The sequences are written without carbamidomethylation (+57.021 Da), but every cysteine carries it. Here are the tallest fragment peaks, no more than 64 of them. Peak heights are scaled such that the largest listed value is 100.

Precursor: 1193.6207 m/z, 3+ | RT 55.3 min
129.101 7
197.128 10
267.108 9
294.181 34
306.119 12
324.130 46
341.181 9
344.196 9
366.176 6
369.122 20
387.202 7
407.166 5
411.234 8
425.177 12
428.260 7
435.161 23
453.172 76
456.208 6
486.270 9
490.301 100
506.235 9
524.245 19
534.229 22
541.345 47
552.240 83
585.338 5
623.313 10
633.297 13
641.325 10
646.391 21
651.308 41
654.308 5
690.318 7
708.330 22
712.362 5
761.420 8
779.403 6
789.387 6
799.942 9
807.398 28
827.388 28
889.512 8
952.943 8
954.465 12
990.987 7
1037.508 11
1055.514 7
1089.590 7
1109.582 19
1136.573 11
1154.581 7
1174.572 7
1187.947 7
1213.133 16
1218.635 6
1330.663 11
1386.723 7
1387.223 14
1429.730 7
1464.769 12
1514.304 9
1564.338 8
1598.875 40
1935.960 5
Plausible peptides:
  EGHEVVGVFTVPDKDGKADPLGLEAEKDGVPVFK 0.99
Modified residues: none
Calculated mass: 3577.8304 Da
Matched intensity: 79%
Bond coverage: 18 of 33
From protein: Cytosolic 10-formyltetrahydrofolate dehydrogenase (ALDH1L1, O75891)
Position in protein: 22-55
Protein's organism: Homo sapiens
What each peak is: y2 (294.18); y3^2 (197.13); y4 (490.30); y6 (646.39); y7 (761.42); y8 (889.51); y10 (1089.59); y11 (1218.64); y15 (1598.88); y15^2 (799.94); y23^2 (1213.13); y26^2 (1386.72); y28^2 (1464.77); y29^2 (1514.30); b3 (324.13); b4 (453.17); b5 (552.24); b6 (651.31); b7 (708.33); b8 (807.40); b9 (954.47); b10 (1055.51); b11 (1154.58); b19^2 (990.99); y1-H2O (129.10); b3-H2O (306.12); b4-H2O (435.16); b5-H2O (534.23); b6-H2O (633.30); b7-H2O (690.32); b8-H2O (789.39); b10-H2O (1037.51); b11-H2O (1136.57); a4 (425.18); a5 (524.25); a6 (623.31); a8 (779.40); precursor-NH3^3 (1187.95); internal-HE (267.11); internal-PDK (341.18); internal-PVF (344.20); internal-HEV (366.18); internal-PDKD (456.21); internal-PDKDGK (641.33); y26^2+i (1387.22)

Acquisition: Source species: Homo sapiens. The protein sample was treated with trypsin for digestion. Dissociation method: HCD.